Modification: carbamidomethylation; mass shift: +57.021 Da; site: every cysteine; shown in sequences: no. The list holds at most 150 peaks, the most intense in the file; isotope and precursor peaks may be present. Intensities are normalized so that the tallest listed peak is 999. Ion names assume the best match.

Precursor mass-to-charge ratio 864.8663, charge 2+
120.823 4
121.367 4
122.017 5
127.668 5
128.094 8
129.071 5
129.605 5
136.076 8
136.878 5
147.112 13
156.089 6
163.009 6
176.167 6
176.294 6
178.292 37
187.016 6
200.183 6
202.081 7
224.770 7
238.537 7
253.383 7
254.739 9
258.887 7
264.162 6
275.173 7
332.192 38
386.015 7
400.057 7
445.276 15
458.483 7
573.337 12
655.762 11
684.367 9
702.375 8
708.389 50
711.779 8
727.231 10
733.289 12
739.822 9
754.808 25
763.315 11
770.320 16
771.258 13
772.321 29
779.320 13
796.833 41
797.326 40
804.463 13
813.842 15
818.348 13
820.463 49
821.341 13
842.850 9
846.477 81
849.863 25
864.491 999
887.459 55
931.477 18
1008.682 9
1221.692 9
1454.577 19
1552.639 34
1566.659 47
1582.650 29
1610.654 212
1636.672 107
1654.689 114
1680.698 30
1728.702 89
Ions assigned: y_4 = 332.192, b_15 = 1582.650, b_13 = 1454.577, y_9 = 931.477, y_5 = 445.276, y_15^2 = 821.341, y_1 = 147.112, y_6 = 573.337, y_14-17^2 = 763.315, y_12-17^2 = 655.762, y_7-18 = 684.367, y_7 = 702.375, y_3 = 275.173
Ranking:
1. SVTNEDVTQEQLGGAK with an iron(III) ion in place of three protons (+52.911 Da); the site is not settled, probability 0.40
2. none of these, probability 0.60

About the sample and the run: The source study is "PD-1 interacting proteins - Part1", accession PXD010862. This sample is of Mus musculus origin. Sample details: material: CD4+ effector T cells; extract: Strep-Tactin affinity purification of PD-1 complexes. Peptides were generated by digestion with trypsin. These spectra were measured on Orbitrap Fusion Lumos. Processing: isotope clusters collapsed and converted to charge 1; other peaks left as measured.